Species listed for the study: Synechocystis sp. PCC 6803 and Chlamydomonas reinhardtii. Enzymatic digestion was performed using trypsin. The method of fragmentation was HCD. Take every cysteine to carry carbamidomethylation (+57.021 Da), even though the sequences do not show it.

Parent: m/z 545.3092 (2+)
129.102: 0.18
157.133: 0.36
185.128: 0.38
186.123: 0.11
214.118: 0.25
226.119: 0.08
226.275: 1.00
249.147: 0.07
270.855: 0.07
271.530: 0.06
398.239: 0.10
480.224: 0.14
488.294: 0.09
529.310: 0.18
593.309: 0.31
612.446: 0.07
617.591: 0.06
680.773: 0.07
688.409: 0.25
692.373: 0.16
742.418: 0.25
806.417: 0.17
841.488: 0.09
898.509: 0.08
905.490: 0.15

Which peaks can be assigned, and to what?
{"480.224": "y4", "593.309": "y5 +I", "692.373": "y6 +V", "806.417": "y7 +N", "905.490": "y8 +V", "185.128": "b2 +AI", "398.239": "b4 +VN", "529.310": "y5-CH4SO", "742.418": "y7-CH4SO", "841.488": "y8-CH4SO", "157.133": "a2"}

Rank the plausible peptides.
AIVNVIGM[+15.9949]TR
Confidence: high, 99%